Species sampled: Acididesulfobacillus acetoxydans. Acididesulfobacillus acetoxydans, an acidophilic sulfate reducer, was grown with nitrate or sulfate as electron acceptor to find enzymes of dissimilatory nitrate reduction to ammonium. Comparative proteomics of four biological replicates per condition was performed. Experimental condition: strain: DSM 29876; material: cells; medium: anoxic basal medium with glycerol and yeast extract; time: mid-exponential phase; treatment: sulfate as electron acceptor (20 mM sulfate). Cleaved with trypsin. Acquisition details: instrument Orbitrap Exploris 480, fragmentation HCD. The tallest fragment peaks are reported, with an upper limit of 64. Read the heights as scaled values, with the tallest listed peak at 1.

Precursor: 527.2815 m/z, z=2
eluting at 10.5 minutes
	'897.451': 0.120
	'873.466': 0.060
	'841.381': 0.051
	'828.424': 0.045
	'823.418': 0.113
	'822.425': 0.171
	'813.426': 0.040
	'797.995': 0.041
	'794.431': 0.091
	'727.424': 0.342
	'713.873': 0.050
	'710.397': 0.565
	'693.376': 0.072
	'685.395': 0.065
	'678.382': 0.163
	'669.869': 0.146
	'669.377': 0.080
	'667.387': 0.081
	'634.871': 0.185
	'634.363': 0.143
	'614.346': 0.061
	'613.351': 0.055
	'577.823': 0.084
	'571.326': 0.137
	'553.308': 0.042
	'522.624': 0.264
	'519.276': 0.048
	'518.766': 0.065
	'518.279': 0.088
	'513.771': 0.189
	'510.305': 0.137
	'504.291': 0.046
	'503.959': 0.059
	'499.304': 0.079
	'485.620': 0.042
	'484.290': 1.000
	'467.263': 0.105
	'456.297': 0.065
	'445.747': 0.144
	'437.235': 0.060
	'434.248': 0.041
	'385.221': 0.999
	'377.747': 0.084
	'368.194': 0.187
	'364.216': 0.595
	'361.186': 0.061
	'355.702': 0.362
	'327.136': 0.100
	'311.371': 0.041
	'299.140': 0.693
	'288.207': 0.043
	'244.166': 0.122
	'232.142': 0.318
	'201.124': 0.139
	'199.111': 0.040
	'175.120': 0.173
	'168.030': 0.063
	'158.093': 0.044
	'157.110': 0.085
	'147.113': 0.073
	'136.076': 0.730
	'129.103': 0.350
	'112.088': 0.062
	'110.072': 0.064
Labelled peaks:
- y1 +R, 175.120
- y2 +G, 232.142
- y3 +E, 361.186
- y6 +PLR, 727.424
- y6 2+, 364.216
- y7 2+ +Y, 445.747
- b2 +YY, 327.136
- b5 +PLR, 693.376
- b6 +E, 822.425
- y1-H2O, 157.110
- y1-NH3, 158.093
- y5-NH3, 613.351
- y6-NH3, 710.397
- y6-NH3 2+, 355.702
- y7-NH3, 873.466
- y7-NH3 2+, 437.235
- a2, 299.140
- prec-H2O 2+, 518.279
- prec-NH3 2+, 518.766
- immonium R-NH3, 112.088
- immonium Y, 136.076
Interpretation: YYPLREGR
Conf.: secure
Calculated monoisotopic mass: 1052.5403 Da
Precursor mass error: +7.7 ppm
Matched intensity: 45%
Bond coverage: 5 of 7
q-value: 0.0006
Source protein: 4Fe-4S ferredoxin-type, iron-sulphur binding domain protein (DEACI_1720, A0A8S0WQF6)
Species: Acididesulfobacillus acetoxydans
Precursor neutral mass: 1052.548 Da